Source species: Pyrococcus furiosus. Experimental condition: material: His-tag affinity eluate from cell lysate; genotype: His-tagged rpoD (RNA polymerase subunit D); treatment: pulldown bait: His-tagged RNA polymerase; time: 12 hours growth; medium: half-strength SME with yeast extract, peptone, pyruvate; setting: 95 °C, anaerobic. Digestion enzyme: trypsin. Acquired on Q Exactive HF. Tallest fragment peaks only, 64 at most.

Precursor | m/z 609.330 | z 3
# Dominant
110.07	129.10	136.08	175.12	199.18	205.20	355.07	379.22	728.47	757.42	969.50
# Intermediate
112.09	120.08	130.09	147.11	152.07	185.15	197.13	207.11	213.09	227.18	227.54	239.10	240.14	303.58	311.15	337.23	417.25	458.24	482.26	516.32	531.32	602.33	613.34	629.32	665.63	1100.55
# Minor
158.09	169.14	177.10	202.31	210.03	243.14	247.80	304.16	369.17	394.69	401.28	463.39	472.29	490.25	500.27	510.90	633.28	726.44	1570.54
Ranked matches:
#1 LIEEKLMPDPEEVRK (confidence 90%)
Modified residues: none; Monoisotopic mass: 1824.9655 Da; Intensity explained: 35%; Cleavages seen: 6 of 14; Observed mass: 1824.968 Da
Interpreted peaks: 147.11 = y1 +K | 531.32 = y4 +EVR | 757.42 = y6 +PE | 379.22 = y6++ | 969.50 = y8 +PD | 1100.55 = y9 +M | 227.18 = b2 +LI | 726.44 = b6 | 129.10 = y1-H2O | 130.09 = y1-NH3 | 199.18 = a2 | 500.27 = internal IEEK | 112.09 = imm. R-NH3